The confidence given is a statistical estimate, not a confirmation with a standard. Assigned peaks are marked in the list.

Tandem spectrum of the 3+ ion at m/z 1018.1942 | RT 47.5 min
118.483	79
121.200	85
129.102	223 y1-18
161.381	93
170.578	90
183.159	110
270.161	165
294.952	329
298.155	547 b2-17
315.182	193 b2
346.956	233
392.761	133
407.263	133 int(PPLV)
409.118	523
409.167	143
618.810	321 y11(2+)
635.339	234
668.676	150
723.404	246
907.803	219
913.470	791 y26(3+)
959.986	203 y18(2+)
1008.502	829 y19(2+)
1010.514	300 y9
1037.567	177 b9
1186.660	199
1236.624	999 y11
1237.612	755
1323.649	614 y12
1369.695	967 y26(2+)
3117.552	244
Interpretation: WKPPLVQTSPPPATTQSPESTMDTSLKK
Probability: 0.60
Measured neutral mass: 3051.561 Da

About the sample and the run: Taxonomy: Homo sapiens. Enzyme used for proteolysis: trypsin. The technique used to fragment the peptides was HCD.